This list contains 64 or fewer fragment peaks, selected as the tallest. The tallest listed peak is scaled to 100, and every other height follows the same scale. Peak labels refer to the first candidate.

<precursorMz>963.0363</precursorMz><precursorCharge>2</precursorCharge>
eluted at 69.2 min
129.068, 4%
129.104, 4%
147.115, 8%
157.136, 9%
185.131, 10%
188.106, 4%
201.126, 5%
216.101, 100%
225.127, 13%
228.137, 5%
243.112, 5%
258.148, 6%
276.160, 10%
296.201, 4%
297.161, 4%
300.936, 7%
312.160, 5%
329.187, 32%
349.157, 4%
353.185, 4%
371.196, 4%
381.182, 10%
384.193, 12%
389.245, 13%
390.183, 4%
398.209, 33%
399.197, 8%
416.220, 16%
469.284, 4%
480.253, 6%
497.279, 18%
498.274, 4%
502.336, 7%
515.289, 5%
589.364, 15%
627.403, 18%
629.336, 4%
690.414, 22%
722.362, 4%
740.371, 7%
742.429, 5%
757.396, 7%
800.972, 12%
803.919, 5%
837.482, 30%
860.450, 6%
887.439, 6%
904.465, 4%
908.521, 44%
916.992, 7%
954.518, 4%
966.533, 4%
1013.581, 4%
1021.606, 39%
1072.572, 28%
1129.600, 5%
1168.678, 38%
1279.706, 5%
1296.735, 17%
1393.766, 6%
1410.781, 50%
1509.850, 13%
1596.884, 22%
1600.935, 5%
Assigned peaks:
ion	m/z
y1 +K	147.115
y2 +E	276.160
y3 +L	389.245
y4 +L	502.336
y5 +S	589.364
y6 +T	690.414
y7 +F	837.482
y8 +A	908.521
y9 +L	1021.606
y10 +F	1168.678
y11 +Q	1296.735
y12 +N	1410.781
y13 +V	1509.850
y14 +S	1596.884
b2 +TN	216.101
b3 +L	329.187
b4 +S	416.220
b5 +V	515.289
b6 +N	629.336
b7 +Q	757.396
b8 +F	904.465
y1-H2O	129.104
y2-H2O	258.148
y11-NH3	1279.706
y12-NH3	1393.766
b3-NH3	312.160
b4-H2O	398.209
b4-NH3	399.197
b5-H2O	497.279
b7-NH3	740.371
b8-NH3	887.439
a2	188.106
precursor-NH3^2	954.518
int(LA-CO)	157.136
int(LA)	185.131
int(LS)	201.126
int(NL)	228.137
int(NQ)	243.112
int(NQF)	390.183
Sequences that fit:
1) TNLSVNQFLAFTSLLEK | firm
PTMs: none
Elemental formula: C88H141N21O27
Mass error: +14.3 ppm
Share of listed intensity explained: 78%
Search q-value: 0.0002
Neutral mass: 1924.058 Da
Order not shown by the fragments: T1-N2

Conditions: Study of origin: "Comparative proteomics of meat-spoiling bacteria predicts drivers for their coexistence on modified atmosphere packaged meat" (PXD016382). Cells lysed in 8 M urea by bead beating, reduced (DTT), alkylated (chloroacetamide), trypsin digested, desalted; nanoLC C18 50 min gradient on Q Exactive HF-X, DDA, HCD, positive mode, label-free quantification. Recorded for this sample: material: bacterial cells; medium: meat simulation medium; time: exponential growth phase. Digestion enzyme: trypsin. Peptides were fragmented with HCD and the spectra were recorded on Q Exactive HF-X.